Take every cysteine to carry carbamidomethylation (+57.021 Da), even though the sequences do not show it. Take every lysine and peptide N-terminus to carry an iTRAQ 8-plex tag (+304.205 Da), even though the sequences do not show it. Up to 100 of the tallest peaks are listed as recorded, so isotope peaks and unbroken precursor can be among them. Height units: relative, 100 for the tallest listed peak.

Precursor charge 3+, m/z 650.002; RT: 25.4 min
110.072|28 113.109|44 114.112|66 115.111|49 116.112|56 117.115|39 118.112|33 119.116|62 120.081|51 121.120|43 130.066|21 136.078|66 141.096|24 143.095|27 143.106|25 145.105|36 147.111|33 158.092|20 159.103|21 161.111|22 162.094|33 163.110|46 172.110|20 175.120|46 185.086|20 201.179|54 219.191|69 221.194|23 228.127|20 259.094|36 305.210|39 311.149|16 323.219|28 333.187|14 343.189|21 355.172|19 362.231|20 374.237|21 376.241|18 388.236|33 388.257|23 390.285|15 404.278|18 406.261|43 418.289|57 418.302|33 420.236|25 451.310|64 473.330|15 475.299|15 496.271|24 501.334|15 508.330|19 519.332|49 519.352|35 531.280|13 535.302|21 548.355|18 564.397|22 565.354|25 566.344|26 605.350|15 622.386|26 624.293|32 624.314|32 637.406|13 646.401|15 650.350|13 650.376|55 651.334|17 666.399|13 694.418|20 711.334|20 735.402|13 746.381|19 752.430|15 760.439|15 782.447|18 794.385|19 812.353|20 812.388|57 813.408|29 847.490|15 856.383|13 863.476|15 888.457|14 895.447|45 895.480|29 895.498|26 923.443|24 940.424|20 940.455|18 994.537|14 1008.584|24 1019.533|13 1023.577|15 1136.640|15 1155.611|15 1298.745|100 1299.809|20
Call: IFTDNLQTSGAYSAR (99%)
Chemical formula: C78[13C]7H134N23[15N]O28; Explained intensity: 28%; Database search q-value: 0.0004; From protein: histone acetyltransferase (Ahy_B06g079926, A0A444YGK9); Protein positions: 78-92; Taxon: Arachis hypogaea; Neutral mass: 1946.984 Da; Order taken from the database: T3-N5, G10-Y12, S13-A14
Assigned peaks: 136.08 [Imm-Y], 114.11 [reporter], 119.12 [reporter], 812.39 [y8], 116.11 [reporter], 115.11 [reporter], 175.12 [y1], 113.11 [reporter], 121.12 [reporter], 117.12 [reporter], 418.30 [b1], 118.11 [reporter], 624.31 [y6], 895.48 [b5], 565.35 [b2], 1008.58 [b6], 158.09 [y1-NH3], 711.33 [y7], 794.39 [y8-H2O], 940.46 [y9], 1136.64 [b7], 333.19 [y3]

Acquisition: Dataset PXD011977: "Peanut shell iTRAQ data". Sample species: Arachis hypogaea. Conditions of this sample: run type: fraction series; material: shell; extract: high-pH reversed-phase peptide fraction; itraq channels: mixed treatment conditions. Protease for the digest: trypsin. The instrument used was TripleTOF 5600.